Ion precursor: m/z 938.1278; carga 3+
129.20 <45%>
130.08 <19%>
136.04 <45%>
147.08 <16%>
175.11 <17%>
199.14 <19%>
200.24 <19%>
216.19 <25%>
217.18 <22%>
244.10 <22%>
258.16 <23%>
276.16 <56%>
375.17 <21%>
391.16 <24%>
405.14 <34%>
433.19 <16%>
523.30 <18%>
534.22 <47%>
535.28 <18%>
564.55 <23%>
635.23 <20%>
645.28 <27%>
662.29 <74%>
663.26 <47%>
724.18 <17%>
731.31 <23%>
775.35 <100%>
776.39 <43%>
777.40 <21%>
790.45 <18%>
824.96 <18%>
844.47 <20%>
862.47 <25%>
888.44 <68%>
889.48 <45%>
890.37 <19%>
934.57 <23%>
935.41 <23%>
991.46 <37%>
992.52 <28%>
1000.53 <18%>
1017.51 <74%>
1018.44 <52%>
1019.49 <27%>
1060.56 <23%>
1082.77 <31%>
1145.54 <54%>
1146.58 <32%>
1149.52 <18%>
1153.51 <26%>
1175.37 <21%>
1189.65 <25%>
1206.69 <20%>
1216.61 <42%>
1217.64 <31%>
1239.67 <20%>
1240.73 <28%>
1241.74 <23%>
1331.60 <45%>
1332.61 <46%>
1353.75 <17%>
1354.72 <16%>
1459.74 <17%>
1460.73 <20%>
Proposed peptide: LGKDFSTLESQFQDAQELLQEETR [99%]
Modified residues: none
Formula: C121H190N32O45
Mass error: +1.9 ppm
Share of listed intensity explained: 63%
Neutral mass: 2811.362 Da
Order taken from the database: L1-S6, S10-Q11
Peak identities:
175.11 y1+
276.16 y2+
405.14 y3+
534.22 y4+
662.29 y5+
775.35 y6+
888.44 y7+
1017.51 y8+
1145.54 y9+
1216.61 y10+
1331.60 y11+
1459.74 y12+
1082.77 y18++
375.17 b7++
862.47 b8+
991.46 b9+
1206.69 b11+
1353.75 b12+
258.16 y2-H2O+
645.28 y5-NH3+
1000.53 y8-NH3+
731.31 b7-H2O+
844.47 b8-H2O+
1060.56 b10-H2O+
535.28 y4+ iso1
776.39 y6+ iso1
889.48 y7+ iso1
992.52 b9+ iso1
1018.44 y8+ iso1
1146.58 y9+ iso1
1217.64 y10+ iso1
1332.61 y11+ iso1
1354.72 b12+ iso1

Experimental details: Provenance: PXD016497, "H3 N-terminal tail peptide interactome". The sample was prepared from Xenopus laevis. Proteolysis was carried out with trypsin. Spectra from Orbitrap Fusion, fragmentation method HCD. Fragments were measured at unit resolution, so match them within 0.5 m/z.